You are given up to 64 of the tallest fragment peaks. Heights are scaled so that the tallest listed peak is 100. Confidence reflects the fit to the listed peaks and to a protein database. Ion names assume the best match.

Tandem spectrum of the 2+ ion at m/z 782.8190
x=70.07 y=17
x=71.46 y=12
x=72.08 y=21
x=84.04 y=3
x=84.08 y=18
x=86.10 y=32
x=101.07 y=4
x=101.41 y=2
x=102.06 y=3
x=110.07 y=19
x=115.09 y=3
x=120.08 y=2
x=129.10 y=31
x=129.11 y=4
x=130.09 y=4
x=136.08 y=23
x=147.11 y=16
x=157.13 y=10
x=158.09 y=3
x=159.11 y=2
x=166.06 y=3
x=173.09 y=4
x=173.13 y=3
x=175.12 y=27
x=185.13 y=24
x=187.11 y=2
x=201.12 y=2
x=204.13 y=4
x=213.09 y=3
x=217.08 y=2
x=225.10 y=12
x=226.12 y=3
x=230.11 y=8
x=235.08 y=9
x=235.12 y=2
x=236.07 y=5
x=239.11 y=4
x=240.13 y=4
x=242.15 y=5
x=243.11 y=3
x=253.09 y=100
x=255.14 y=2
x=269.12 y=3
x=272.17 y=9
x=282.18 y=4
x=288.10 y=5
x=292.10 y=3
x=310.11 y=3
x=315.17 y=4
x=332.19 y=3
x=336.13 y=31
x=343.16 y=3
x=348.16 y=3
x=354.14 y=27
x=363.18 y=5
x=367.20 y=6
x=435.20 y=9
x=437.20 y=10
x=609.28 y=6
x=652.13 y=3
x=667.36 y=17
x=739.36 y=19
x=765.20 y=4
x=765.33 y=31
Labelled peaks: 175.12: y1+, 272.17: y2+, 609.28: y4+, 253.09: b2+, 354.14: b3+, 158.09: y1-NH3+, 255.14: y2-NH3+, 235.08: b2-H2O+, 336.13: b3-H2O+, 435.20: b4-H2O+, 225.10: a2+, 159.11: internal VS-CO, 173.13: internal TV-CO, 187.11: internal VS, 201.12: internal TV, 239.11: internal HT, 70.07: imm(P), 72.08: imm(V), 84.04: imm(E-H2O), 102.06: imm(E), 110.07: imm(H), 129.11: imm(R), 136.08: imm(Y)
Putative peptide: DHTVSGDEDYC(pam)PR
How sure: 0.90
Lower-ranked matches: none close
Calculated mass: 1563.6260 Da; Mass error: -1.6 ppm; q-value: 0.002; Organism: Homo sapiens; Observed mass: 1563.623 Da; Stretches of unproven order: D1-H2, V4-D9, Y10-C11

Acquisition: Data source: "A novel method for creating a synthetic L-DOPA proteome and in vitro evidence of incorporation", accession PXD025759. Derived from Homo sapiens. Sample conditions: strain: SH-SY5Y; material: cell lysate tryptic digest (pooled, untreated cells); treatment: none (unconverted control digest); dose: none. Digestion enzyme: trypsin. The measurements were made on Q Exactive.